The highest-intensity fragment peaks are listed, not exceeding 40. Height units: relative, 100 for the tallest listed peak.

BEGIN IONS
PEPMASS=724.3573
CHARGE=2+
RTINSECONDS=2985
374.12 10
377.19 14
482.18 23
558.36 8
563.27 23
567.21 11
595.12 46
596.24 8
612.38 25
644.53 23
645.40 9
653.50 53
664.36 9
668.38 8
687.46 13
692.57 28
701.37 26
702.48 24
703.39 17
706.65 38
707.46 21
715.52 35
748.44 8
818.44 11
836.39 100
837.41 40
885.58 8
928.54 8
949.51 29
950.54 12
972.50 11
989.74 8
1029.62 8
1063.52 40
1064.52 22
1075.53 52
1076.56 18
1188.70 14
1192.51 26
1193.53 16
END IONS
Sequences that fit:
1) AAIENLN(+0.98)GTWTEK: 0.98
PTMs: deamidation on N7; Mass error: +0.7 ppm; Matched intensity: 54%; Bond coverage: 8 of 12; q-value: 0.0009; Neutral mass: 1446.700 Da; Stretches of unproven order: N7-G8, T11-K13
Peaks accounted for: 377.19 is y3 | 482.18 is b5-NH3 | 563.27 is y4 | 612.38 is b6 | 653.50 is y11++ | 664.36 is y5 | 715.52 is parent-H2O++ | 818.44 is y7-H2O | 836.39 is y7 | 837.41 is y7 13C | 885.58 is b9 | 949.51 is y8 | 950.54 is y8 13C | 1063.52 is y9 | 1064.52 is y9 13C | 1192.51 is y10 | 1193.53 is y10 13C

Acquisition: Enzyme: trypsin. The instrument was LTQ Orbitrap Velos, and the fragmentation method was CID. Fragment tolerance: 0.5 m/z.